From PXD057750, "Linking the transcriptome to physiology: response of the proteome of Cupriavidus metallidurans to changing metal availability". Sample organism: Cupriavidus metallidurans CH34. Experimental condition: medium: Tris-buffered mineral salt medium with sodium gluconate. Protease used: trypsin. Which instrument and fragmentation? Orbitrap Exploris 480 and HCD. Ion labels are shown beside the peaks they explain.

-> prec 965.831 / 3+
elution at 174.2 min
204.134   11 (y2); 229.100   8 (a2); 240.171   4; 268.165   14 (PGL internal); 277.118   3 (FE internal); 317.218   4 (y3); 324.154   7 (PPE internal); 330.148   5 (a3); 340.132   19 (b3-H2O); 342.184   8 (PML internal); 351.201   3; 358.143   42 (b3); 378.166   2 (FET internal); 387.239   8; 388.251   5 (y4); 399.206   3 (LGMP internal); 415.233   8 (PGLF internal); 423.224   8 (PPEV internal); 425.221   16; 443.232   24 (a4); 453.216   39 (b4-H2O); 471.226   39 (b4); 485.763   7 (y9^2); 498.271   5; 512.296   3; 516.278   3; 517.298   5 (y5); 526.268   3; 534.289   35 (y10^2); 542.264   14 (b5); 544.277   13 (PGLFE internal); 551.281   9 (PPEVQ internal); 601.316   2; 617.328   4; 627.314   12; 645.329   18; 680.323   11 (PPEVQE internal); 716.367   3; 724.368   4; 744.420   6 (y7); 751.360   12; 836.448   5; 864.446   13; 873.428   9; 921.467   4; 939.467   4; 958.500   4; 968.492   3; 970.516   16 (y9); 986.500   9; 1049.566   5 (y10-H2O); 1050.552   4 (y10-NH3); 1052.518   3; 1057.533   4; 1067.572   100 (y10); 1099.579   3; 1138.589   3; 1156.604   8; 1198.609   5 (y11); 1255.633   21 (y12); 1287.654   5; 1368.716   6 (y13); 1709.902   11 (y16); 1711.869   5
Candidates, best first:
- C(pyrocam)LTIAPGLFETPMLLGMPPEVQEALGK, 0.70
Observed mass: 2894.471 Da